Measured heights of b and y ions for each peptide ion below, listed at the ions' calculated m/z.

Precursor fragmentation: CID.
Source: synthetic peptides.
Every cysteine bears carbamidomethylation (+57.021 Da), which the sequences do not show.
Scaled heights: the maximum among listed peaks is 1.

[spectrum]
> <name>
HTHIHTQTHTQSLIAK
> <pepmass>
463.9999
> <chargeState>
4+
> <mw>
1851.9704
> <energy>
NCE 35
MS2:
• [147.113]=0.01 (y1)
• [166.121]=0.01 (y3++)
• [218.150]=0.01 (y2)
• [239.114]=0.01 (b2)
• [243.126]=0.03 (b6+++)
• [245.132]=0.01 (b4++)
• [266.179]=0.01 (y5++)
• [285.812]=0.01 (b7+++)
• [299.843]=0.02 (y8+++)
• [313.662]=0.03 (b5++)
• [319.495]=0.01 (b8+++)
• [330.208]=0.01 (y6++)
• [331.234]=0.01 (y3)
• [364.185]=0.01 (b6++)
• [365.181]=0.01 (b9+++)
• [376.173]=0.01 (b3)
• [376.212]=0.01 (y10+++)
• [380.732]=0.04 (y7++)
• [398.864]=0.01 (b10+++)
• [409.895]=0.01 (y11+++)
• [441.550]=0.02 (b11+++)
• [444.318]=0.03 (y4)
• [455.581]=1.00 (y12+++)
• [478.738]=0.01 (b8++)
• [489.257]=0.02 (b4)
• [493.276]=0.03 (y13+++)
• [499.785]=0.01 (y9++)
• [508.255]=0.02 (b13+++)
• [531.350]=0.22 (y5)
• [538.962]=0.02 (y14+++)
• [547.268]=0.03 (b9++)
• [563.814]=0.03 (y10++)
• [569.629]=0.02 (b15+++)
• [572.644]=0.03 (y15+++)
• [597.792]=0.01 (b10++)
• [614.338]=0.05 (y11++)
• [626.316]=0.01 (b5)
• [659.409]=0.01 (y6)
• [661.821]=0.01 (b11++)
• [682.868]=0.02 (y12++)
• [705.337]=0.01 (b12++)
• [727.363]=0.01 (b6)
• [760.456]=0.01 (y7)
• [761.879]=0.02 (b13++)
• [807.939]=0.01 (y14++)
• [818.421]=0.01 (b14++)
• [855.422]=0.01 (b7)
• [897.515]=0.01 (y8)
• [956.470]=0.01 (b8)
• [998.563]=0.01 (y9)
• [1126.621]=0.01 (y10)

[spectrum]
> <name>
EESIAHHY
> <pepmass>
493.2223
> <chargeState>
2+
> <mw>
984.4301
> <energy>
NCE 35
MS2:
• [182.081]=0.14 (y1)
• [259.092]=0.18 (b2)
• [264.122]=0.01 (y4++)
• [319.140]=0.28 (y2)
• [320.664]=0.05 (y5++)
• [346.124]=0.08 (b3)
• [364.180]=0.44 (y6++)
• [402.685]=0.22 (b7++)
• [428.701]=0.15 (y7++)
• [456.199]=0.35 (y3)
• [459.209]=0.03 (b4)
• [527.236]=1.00 (y4)
• [530.246]=0.04 (b5)
• [640.320]=0.20 (y5)
• [667.305]=0.06 (b6)
• [727.352]=0.76 (y6)
• [804.363]=0.16 (b7)
• [856.395]=0.01 (y7)

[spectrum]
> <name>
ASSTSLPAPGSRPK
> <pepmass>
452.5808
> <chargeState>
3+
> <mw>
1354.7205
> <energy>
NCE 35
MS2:
• [147.113]=0.09 (y1)
• [244.153]=0.52 (y4++)
• [244.166]=0.52 (y2)
• [246.108]=0.01 (b3)
• [272.664]=0.02 (y5++)
• [321.190]=0.07 (y6++)
• [347.156]=0.02 (b4)
• [356.709]=0.14 (y7++)
• [405.235]=0.06 (y8++)
• [434.188]=0.29 (b5)
• [461.777]=0.03 (y9++)
• [487.299]=0.04 (y4)
• [505.293]=0.07 (y10++)
• [544.320]=0.04 (y5)
• [555.817]=0.40 (y11++)
• [556.788]=1.00 (b12++)
• [605.315]=0.78 (b13++)
• [641.373]=0.02 (y6)
• [642.849]=0.01 (y13++)
• [712.410]=0.01 (y7)
• [715.362]=0.05 (b8)
• [869.436]=0.01 (b10)
• [956.468]=0.01 (b11)
• [1112.569]=0.01 (b12)

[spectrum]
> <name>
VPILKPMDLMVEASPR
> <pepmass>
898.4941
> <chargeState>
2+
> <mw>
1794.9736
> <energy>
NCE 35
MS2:
• [272.172]=0.01 (y2)
• [310.213]=0.03 (b3)
• [359.204]=0.01 (y3)
• [423.297]=0.09 (b4)
• [430.241]=0.03 (y4)
• [447.760]=0.01 (b8++)
• [451.742]=0.01 (y8++)
• [504.302]=0.01 (b9++)
• [551.392]=0.11 (b5)
• [559.283]=0.03 (y5)
• [569.822]=0.01 (b10++)
• [619.356]=0.01 (b11++)
• [623.302]=0.02 (y11++)
• [648.444]=0.01 (b6)
• [658.352]=0.02 (y6)
• [687.349]=0.10 (y12++)
• [743.891]=0.11 (y13++)
• [779.485]=0.03 (b7)
• [789.392]=0.03 (y7)
• [800.433]=0.02 (y14++)
• [811.438]=0.01 (b15++)
• [848.960]=0.12 (y15++)
• [902.476]=0.02 (y8)
• [1007.596]=0.02 (b9)
• [1017.503]=0.04 (y9)
• [1138.636]=0.02 (b10)
• [1148.544]=0.02 (y10)
• [1237.705]=0.05 (b11)
• [1245.597]=1.00 (y11)
• [1366.747]=0.02 (b12)
• [1373.692]=0.11 (y12)
• [1437.784]=0.01 (b13)
• [1486.776]=0.04 (y13)
• [1524.816]=0.01 (b14)
• [1599.860]=0.01 (y14)

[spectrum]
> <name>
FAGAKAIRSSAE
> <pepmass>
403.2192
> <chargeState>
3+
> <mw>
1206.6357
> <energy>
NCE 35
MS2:
• [148.060]=0.05 (y1)
• [219.098]=0.16 (y2)
• [219.113]=0.16 (b2)
• [238.137]=0.01 (b5++)
• [273.655]=0.01 (b6++)
• [275.135]=0.01 (y5++)
• [276.134]=0.01 (b3)
• [306.130]=0.01 (y3)
• [330.197]=0.01 (b7++)
• [347.171]=0.01 (b4)
• [367.196]=0.01 (y7++)
• [393.162]=0.01 (y4)
• [408.248]=0.01 (b8++)
• [431.243]=0.01 (y8++)
• [451.764]=0.01 (b9++)
• [466.762]=0.01 (y9++)
• [475.266]=0.01 (b5)
• [530.791]=1.00 (y11++)
• [530.799]=1.00 (b11++)
• [546.303]=0.01 (b6)
• [549.263]=0.01 (y5)
• [659.388]=0.01 (b7)
• [662.347]=0.01 (y6)
• [733.384]=0.01 (y7)
• [815.489]=0.01 (b8)
• [861.479]=0.01 (y8)
• [932.516]=0.01 (y9)
• [989.537]=0.01 (y10)
• [989.553]=0.01 (b10)

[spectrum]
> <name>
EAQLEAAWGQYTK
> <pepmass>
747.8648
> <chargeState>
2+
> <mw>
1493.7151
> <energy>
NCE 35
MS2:
• [248.160]=0.02 (y2)
• [329.146]=0.01 (b3)
• [411.224]=0.01 (y3)
• [427.214]=0.01 (y7++)
• [442.230]=0.01 (b4)
• [539.282]=0.01 (y4)
• [571.272]=0.01 (b5)
• [596.304]=1.00 (y5)
• [642.309]=0.01 (b6)
• [647.825]=0.01 (y11++)
• [683.344]=0.04 (y12++)
• [713.346]=0.03 (b7)
• [782.383]=0.05 (y6)
• [853.420]=0.01 (y7)
• [899.426]=0.47 (b8)
• [924.457]=0.01 (y8)
• [1053.500]=0.01 (y9)
• [1084.506]=0.01 (b10)
• [1166.584]=0.01 (y10)
• [1247.569]=0.05 (b11)
• [1294.643]=0.01 (y11)
• [1348.617]=0.03 (b12)

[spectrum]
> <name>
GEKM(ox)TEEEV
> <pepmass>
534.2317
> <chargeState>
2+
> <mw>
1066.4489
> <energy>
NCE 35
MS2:
• [187.071]=0.04 (b2)
• [247.129]=0.08 (y2)
• [282.128]=0.01 (b5++)
• [315.166]=0.02 (b3)
• [346.650]=0.01 (b6++)
• [376.171]=0.09 (y3)
• [411.171]=0.05 (b7++)
• [441.200]=0.04 (y7++)
• [462.202]=0.20 (b4)
• [475.692]=1.00 (b8++)
• [505.214]=0.06 (y4)
• [563.249]=0.10 (b5)
• [606.262]=0.05 (y5)
• [692.292]=0.22 (b6)
• [753.297]=0.04 (y6)
• [821.335]=0.36 (b7)
• [881.392]=0.10 (y7)
• [950.377]=0.28 (b8)

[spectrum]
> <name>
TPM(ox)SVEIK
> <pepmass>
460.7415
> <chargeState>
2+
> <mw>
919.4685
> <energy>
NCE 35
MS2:
• [147.113]=0.07 (y1)
• [199.108]=0.09 (b2)
• [260.197]=0.65 (y2)
• [288.174]=0.01 (y5++)
• [346.143]=0.01 (b3)
• [361.691]=0.24 (y6++)
• [389.239]=0.06 (y3)
• [410.218]=1.00 (y7++)
• [433.175]=0.02 (b4)
• [488.308]=0.04 (y4)
• [532.244]=0.04 (b5)
• [575.340]=0.22 (y5)
• [661.286]=0.54 (b6)
• [722.375]=0.32 (y6)
• [774.370]=0.07 (b7)
• [819.428]=0.04 (y7)

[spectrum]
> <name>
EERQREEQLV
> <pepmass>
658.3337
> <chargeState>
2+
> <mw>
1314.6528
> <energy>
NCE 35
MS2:
• [231.170]=0.02 (y2)
• [259.092]=0.01 (b2)
• [350.180]=0.04 (b5++)
• [359.229]=0.02 (y3)
• [387.211]=0.02 (y6++)
• [414.702]=0.11 (b6++)
• [415.194]=0.07 (b3)
• [479.223]=0.27 (b7++)
• [488.271]=0.04 (y4)
• [529.291]=0.54 (y8++)
• [543.252]=0.18 (b4)
• [593.812]=1.00 (y9++)
• [599.794]=0.22 (b9++)
• [617.314]=0.01 (y5)
• [699.353]=0.04 (b5)
• [773.415]=0.03 (y6)
• [828.396]=0.01 (b6)
• [901.474]=0.04 (y7)
• [957.438]=0.01 (b7)
• [1057.575]=0.01 (y8)
• [1198.581]=0.01 (b9)

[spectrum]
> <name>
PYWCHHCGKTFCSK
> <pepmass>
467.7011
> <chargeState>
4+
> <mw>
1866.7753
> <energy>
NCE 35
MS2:
• [147.113]=0.05 (y1)
• [234.145]=0.07 (y2)
• [257.467]=0.01 (y6+++)
• [261.123]=0.11 (b2)
• [271.126]=0.04 (y4++)
• [294.455]=0.01 (b6+++)
• [321.649]=0.06 (y5++)
• [329.818]=0.02 (y8+++)
• [366.806]=0.06 (b8+++)
• [372.650]=0.13 (b5++)
• [375.504]=0.18 (y9+++)
• [394.175]=0.16 (y3)
• [409.504]=0.27 (b9+++)
• [414.208]=0.08 (y7++)
• [421.190]=0.07 (y10+++)
• [441.179]=0.12 (b6++)
• [443.187]=0.08 (b10+++)
• [447.203]=0.11 (b3)
• [474.534]=0.03 (y11+++)
• [492.210]=0.03 (b11+++)
• [494.223]=0.16 (y8++)
• [521.195]=0.10 (b7++)
• [536.560]=1.00 (y12+++)
• [541.244]=0.19 (y4)
• [562.752]=0.28 (y9++)
• [590.915]=0.93 (y13+++)
• [607.233]=0.05 (b4)
• [613.753]=0.37 (b9++)
• [631.282]=0.19 (y10++)
• [642.292]=0.11 (y5)
• [664.277]=0.02 (b10++)
• [711.297]=0.11 (y11++)
• [744.292]=0.07 (b5)
• [770.387]=0.01 (y6)
• [804.337]=0.04 (y12++)
• [817.826]=0.01 (b12++)
• [827.408]=0.01 (y7)
• [861.342]=0.01 (b13++)
• [881.351]=0.01 (b6)
• [1098.403]=0.01 (b8)
• [1124.498]=0.01 (y9)

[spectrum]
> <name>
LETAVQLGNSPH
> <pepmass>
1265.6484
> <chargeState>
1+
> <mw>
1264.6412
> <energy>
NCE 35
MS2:
• [415.219]=0.01 (b4)
• [454.204]=0.07 (y4)
• [511.226]=0.43 (y5)
• [514.287]=0.05 (b5)
• [624.310]=0.61 (y6)
• [642.346]=0.13 (b6)
• [752.369]=0.23 (y7)
• [755.430]=0.24 (b7)
• [812.451]=0.13 (b8)
• [851.437]=0.28 (y8)
• [922.474]=0.15 (y9)
• [926.494]=0.15 (b9)
• [1013.526]=1.00 (b10)
• [1023.522]=0.60 (y10)
• [1110.579]=0.13 (b11)
• [1152.564]=0.04 (y11)

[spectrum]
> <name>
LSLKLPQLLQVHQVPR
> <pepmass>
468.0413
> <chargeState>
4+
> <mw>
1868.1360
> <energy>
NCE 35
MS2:
• [175.119]=0.01 (y1)
• [186.124]=0.01 (y3++)
• [201.123]=0.32 (b2)
• [212.791]=0.01 (y5+++)
• [250.153]=0.01 (y4++)
• [272.172]=0.03 (y2)
• [278.197]=0.01 (b5++)
• [288.500]=0.01 (y7+++)
• [314.207]=0.01 (b3)
• [318.682]=0.03 (y5++)
• [326.194]=0.09 (y8+++)
• [326.723]=0.09 (b6++)
• [363.889]=0.06 (y9+++)
• [368.217]=0.08 (y6++)
• [371.240]=0.03 (y3)
• [390.753]=0.26 (b7++)
• [406.575]=0.01 (y10+++)
• [432.246]=0.16 (y7++)
• [438.926]=0.10 (y11+++)
• [442.302]=0.09 (b4)
• [447.295]=0.14 (b8++)
• [457.622]=0.03 (b12+++)
• [476.621]=0.04 (y12+++)
• [488.788]=0.78 (y8++)
• [499.299]=0.05 (y4)
• [500.308]=0.02 (b13+++)
• [503.837]=0.04 (b9++)
• [519.319]=0.37 (y13+++)
• [533.331]=0.01 (b14+++)
• [545.330]=1.00 (y9++)
• [555.386]=0.07 (b5)
• [565.682]=0.01 (b15+++)
• [567.866]=0.04 (b10++)
• [609.359]=0.07 (y10++)
• [617.400]=0.02 (b11++)
• [636.358]=0.05 (y5)
• [652.439]=0.04 (b6)
• [657.886]=0.28 (y11++)
• [685.930]=0.01 (b12++)
• [714.428]=0.31 (y12++)
• [735.426]=0.02 (y6)
• [749.959]=0.01 (b13++)
• [778.475]=0.03 (y13++)
• [780.498]=0.12 (b7)
• [835.017]=0.01 (y14++)
• [848.019]=0.01 (b15++)
• [863.485]=0.01 (y7)
• [878.533]=0.01 (y15++)
• [893.582]=0.04 (b8)
• [976.569]=0.01 (y8)
• [1006.666]=0.01 (b9)
• [1233.793]=0.01 (b11)

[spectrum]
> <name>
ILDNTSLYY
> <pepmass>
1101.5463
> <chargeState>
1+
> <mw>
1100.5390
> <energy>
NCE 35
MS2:
• [342.202]=0.01 (b3)
• [345.145]=0.01 (y2)
• [456.245]=0.03 (b4)
• [458.229]=0.01 (y3)
• [545.261]=0.03 (y4)
• [557.293]=0.10 (b5)
• [644.325]=0.18 (b6)
• [646.308]=0.02 (y5)
• [757.409]=0.45 (b7)
• [760.351]=0.04 (y6)
• [875.378]=0.15 (y7)
• [920.472]=1.00 (b8)
• [988.462]=0.01 (y8)

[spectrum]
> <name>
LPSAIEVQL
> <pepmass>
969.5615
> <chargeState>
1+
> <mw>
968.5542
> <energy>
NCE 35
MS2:
• [298.176]=0.01 (b3)
• [359.229]=0.01 (y3)
• [369.213]=0.12 (b4)
• [482.297]=0.19 (b5)
• [488.271]=0.01 (y4)
• [601.356]=0.02 (y5)
• [611.340]=0.40 (b6)
• [672.393]=0.02 (y6)
• [710.408]=1.00 (b7)
• [759.425]=0.01 (y7)
• [838.467]=0.94 (b8)
• [856.477]=0.08 (y8)